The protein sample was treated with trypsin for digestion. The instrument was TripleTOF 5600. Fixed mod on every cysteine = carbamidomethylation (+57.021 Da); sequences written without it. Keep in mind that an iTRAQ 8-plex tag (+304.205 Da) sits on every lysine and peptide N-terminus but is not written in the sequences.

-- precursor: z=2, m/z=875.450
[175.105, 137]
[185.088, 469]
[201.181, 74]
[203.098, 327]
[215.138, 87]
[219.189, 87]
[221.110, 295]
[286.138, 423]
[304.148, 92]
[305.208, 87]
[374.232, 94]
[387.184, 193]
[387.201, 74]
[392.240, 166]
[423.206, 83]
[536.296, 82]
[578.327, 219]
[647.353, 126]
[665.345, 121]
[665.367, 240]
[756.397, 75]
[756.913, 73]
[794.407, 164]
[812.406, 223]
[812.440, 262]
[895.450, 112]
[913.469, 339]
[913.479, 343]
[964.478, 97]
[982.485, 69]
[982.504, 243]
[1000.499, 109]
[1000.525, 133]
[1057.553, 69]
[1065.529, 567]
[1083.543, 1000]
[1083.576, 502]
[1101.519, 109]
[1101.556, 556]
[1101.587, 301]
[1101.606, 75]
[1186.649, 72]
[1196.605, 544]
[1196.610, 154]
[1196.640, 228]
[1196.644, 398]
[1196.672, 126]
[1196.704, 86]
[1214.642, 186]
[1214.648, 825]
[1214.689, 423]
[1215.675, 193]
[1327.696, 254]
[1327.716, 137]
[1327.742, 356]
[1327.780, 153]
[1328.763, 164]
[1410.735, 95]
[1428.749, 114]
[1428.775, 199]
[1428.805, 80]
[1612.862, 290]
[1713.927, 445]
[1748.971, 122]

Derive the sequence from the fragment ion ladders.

Taking the precursor at m/z 875.450 with its charge of 2+, we get a neutral mass of 1748.885 Da.

y ladder (C-terminus first), start = water + proton (19.018):
y2 221.110: +202.092 = a mass that would fit A + M, or T + T
y4 423.206: +202.096 = a mass that would fit A + M, or T + T
y5 536.296: +113.090 = L/I
From the last y ion up to MH+: 1213.60 = a stretch of undetermined residues

Take a proton (1.007) as the start and read the b series from the N-terminus:
b1 392.240: +391.233 = S with the terminal +304.21
b2 578.327: +186.087 = W
b3 665.367: +87.040 = S
b4 812.440: +147.073 = F
b5 913.469: +101.029 = T
b6 1000.499: +87.030 = S
b7 1101.556: +101.057 = T
b8 1214.642: +113.086 = L/I
b9 1327.716: +113.074 = L/I
b10 1428.775: +101.059 = T
The gap from the last b ion to the whole peptide (MH+, less water) is 303.11, which corresponds to a stretch of undetermined residues

Given the precursor mass, the b ion at 1428.775 and the y ion at 221.110 break bonds that are 101.01 apart: T

Reading, N- to C-terminus: SWSFTSTLLTT<gap 202.092> (unresolved stretches are given as masses). I and L are not distinguished.

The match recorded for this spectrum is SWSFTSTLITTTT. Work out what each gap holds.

- TT: calculated 202.095, observed 202.092
Whole peptide: calculated 1748.914 Da, measured 1748.885.

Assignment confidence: 99%
Annotation:
b7-H2O 1083.543
b7 1101.556
b5 913.469
y2 221.110
b12-H2O 1612.862
b4 812.440
b3 665.367
b8-H2O 1196.640
b2 578.327
b10 1428.775
b8 1214.642
b1 392.240
b4-H2O 794.407
b9 1327.716
b3-H2O 647.353
b5-H2O 895.450
b6 1000.499
b10-H2O 1410.735
y3-H2O 304.148
y4 423.206
y5 536.296
a8 1186.649
b6-H2O 982.485